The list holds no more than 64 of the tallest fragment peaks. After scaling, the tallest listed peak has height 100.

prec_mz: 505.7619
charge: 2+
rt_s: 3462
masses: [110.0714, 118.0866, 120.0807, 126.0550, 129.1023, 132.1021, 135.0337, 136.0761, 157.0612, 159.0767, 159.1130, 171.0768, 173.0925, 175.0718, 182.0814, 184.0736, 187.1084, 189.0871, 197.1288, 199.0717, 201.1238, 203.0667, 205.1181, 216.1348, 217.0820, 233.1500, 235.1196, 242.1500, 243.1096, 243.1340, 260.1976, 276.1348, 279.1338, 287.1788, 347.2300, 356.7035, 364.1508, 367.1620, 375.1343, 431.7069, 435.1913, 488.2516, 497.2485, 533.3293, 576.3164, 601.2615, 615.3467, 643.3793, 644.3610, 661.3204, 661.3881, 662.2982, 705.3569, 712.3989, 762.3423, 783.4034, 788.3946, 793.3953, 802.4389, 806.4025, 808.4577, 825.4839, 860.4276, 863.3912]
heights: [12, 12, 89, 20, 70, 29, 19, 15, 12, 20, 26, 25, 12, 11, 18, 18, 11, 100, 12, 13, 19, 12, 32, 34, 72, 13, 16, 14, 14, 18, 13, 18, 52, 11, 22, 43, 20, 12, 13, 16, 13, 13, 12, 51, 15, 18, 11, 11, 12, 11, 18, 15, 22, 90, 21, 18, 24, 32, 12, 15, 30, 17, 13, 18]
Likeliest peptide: SDFQSVSKL [firm, 99%]
PTMs: none
Molecular formula: C44H71N11O16
Precursor mass error: +1.2 ppm
Backbone bonds with an ion: 6 of 8
Protein match: Oxidative stress-responsive serine-rich protein 1 (OSER1, Q9NX31)
Location: 183-191
Observed mass: 1009.509 Da
Fragment matches: [(132.1021, "y1+"), (260.1976, "y2+"), (347.2300, "y3+"), (533.3293, "y5+"), (661.3881, "y6+"), (808.4577, "y7+"), (203.0667, "b2+"), (643.3793, "y6-H2O+"), (644.3610, "y6-NH3+"), (175.0718, "a2+"), (497.2485, "parent-NH3++"), (120.0807, "imm(F)")]

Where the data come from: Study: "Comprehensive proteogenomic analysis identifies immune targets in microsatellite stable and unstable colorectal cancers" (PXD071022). This sample is of Homo sapiens origin. Sample details: material: primary tumor tissue (large intestine); clinical group: colorectal adenocarcinoma; extract: HLA class I peptides (W6/32 immunoprecipitation). Digestion enzyme: none used. Mass spectrometer used: Orbitrap Ascend.